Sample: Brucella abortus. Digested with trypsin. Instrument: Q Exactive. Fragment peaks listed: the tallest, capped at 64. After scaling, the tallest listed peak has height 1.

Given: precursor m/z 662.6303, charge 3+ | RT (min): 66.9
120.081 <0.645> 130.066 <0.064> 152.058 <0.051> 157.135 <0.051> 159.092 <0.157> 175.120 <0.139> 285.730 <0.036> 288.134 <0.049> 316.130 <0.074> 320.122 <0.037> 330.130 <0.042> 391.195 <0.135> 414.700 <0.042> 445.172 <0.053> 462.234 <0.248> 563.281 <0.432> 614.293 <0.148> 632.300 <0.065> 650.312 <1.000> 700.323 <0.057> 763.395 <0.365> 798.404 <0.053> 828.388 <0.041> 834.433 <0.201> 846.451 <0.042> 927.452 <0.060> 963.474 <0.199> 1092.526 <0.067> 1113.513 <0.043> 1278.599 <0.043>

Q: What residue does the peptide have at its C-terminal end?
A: Arginine, i.e. R.

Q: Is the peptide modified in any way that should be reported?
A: No, there is none to report.

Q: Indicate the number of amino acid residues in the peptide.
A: A total of 18 residues.

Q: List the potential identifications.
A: GDFSATEWEEALSTASER
Certainty: very high

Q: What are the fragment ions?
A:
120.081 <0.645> [Imm-F] 130.066 <0.064> [unassigned] 152.058 <0.051> [unassigned] 157.135 <0.051> [unassigned] 159.092 <0.157> [Imm-W] 175.120 <0.139> [y1] 285.730 <0.036> [unassigned] 288.134 <0.049> [internal EW-CO] 316.130 <0.074> [internal EW] 320.122 <0.037> [b3] 330.130 <0.042> [internal EEA] 391.195 <0.135> [y3] 414.700 <0.042> [unassigned] 445.172 <0.053> [internal EWE] 462.234 <0.248> [y4] 563.281 <0.432> [y5] 614.293 <0.148> [unassigned] 632.300 <0.065> [y6-H2O] 650.312 <1.000> [y6] 700.323 <0.057> [unassigned] 763.395 <0.365> [y7] 798.404 <0.053> [unassigned] 828.388 <0.041> [unassigned] 834.433 <0.201> [y8] 846.451 <0.042> [unassigned] 927.452 <0.060> [unassigned] 963.474 <0.199> [y9] 1092.526 <0.067> [y10] 1113.513 <0.043> [unassigned] 1278.599 <0.043> [y11]

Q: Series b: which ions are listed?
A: b3.

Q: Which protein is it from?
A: DUF3775 domain-containing protein (BruAb2_0556, Q578G1), residues 121 to 138.

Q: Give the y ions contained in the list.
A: y1, y3, y4, y5, y6, y7, y8, y9, y10 and y11.